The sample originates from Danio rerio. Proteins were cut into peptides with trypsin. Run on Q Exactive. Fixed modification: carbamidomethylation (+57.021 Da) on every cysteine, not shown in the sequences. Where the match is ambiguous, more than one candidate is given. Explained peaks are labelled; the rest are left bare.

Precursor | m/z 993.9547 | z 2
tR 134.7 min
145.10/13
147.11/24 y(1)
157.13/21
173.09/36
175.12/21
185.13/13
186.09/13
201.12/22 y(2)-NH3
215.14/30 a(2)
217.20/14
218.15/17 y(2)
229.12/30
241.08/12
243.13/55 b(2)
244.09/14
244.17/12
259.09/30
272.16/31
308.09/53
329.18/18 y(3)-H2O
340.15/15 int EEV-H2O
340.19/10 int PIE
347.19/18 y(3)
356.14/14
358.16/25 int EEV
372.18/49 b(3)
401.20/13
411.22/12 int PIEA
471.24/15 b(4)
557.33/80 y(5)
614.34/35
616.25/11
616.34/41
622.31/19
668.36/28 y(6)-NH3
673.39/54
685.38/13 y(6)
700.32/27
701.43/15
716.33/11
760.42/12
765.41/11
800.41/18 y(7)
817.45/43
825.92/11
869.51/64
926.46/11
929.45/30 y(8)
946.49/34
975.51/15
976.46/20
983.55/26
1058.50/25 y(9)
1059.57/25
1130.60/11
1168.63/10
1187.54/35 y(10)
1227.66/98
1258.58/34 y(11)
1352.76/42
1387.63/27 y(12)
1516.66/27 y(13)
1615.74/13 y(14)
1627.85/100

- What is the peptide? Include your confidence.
  IEEVEEAEEEDQPIEAK (99%)

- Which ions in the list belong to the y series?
  y1, y2, y3, y5, y6, y7, y8, y9, y10, y11, y12, y13 and y14.

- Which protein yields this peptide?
  Nucleolar protein 58 (nop58, Q6P6X6), residues 446 to 462.